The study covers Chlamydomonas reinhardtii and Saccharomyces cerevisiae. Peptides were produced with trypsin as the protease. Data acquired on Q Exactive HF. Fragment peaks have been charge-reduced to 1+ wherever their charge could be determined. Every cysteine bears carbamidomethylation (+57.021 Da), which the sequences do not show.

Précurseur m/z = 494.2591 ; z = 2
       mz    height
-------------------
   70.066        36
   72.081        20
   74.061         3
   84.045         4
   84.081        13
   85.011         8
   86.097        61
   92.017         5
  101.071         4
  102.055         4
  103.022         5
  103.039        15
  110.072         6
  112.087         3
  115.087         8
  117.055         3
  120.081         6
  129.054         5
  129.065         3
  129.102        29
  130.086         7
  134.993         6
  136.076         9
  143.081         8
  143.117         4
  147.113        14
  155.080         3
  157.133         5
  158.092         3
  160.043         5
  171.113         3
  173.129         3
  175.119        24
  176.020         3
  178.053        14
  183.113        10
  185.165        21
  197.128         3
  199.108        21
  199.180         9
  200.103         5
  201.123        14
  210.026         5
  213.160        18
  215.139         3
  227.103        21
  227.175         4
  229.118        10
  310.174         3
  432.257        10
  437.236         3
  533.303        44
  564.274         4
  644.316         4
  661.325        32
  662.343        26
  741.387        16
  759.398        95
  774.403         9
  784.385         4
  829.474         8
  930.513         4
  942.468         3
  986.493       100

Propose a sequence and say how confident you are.
1) LDPETGLSR: firm, 99%

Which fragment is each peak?
* 70.066 = Imm-P
* 74.061 = Imm-T
* 84.045 = Imm-E-18
* 86.097 = Imm-L/I
* 102.055 = Imm-E
* 112.087 = Imm-R-17
* 158.092 = y1-17
* 175.119 = y1
* 201.123 = a2
* 229.118 = b2
* 432.257 = y4
* 533.303 = y5
* 662.343 = y6
* 741.387 = y7-18
* 759.398 = y7

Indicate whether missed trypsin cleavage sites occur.
The peptide contains none.

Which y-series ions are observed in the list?
y1, y4, y5, y6 and y7.

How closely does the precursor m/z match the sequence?
m/z (calc) = 494.2589; error = +0.4 ppm.